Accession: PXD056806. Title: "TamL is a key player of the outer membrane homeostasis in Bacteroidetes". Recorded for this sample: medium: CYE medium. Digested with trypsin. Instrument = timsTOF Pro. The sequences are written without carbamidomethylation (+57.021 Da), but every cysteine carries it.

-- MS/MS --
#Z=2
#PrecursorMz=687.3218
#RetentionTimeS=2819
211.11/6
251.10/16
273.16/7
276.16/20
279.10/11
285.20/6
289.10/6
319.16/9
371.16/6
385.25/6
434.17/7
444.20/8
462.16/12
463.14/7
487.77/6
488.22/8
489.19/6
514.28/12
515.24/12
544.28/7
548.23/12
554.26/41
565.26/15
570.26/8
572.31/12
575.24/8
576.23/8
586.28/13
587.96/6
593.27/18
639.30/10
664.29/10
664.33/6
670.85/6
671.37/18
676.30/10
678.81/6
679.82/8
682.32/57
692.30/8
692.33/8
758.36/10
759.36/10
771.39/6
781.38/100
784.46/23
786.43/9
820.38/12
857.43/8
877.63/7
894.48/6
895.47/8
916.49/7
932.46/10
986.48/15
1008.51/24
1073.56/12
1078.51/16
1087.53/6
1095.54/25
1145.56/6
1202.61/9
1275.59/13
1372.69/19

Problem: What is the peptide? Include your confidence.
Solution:
  DYSNLVQYDTR | firm, 99%

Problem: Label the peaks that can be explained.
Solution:
y6 781.38
y5 682.32
y4 554.26
y9 1095.54
y8 1008.51
y2 276.16
b5 593.27
y9-17 1078.51
b4-18 462.16
b7 820.38
b2 279.10
y5-18 664.29
b5-17 576.23
b6 692.33
b5-18 575.24
b4-17 463.14
a6 664.33
y7 894.48
precursor-17^2 678.81
Probable second peptide in the scan: AKAETGLLMGTEVATAAHCK (3+, m/z 687.02): y4 515.24, y5 586.28, b7 671.37, y7 758.36, b8 784.46, y8 857.43, y9 986.48, b12 1202.61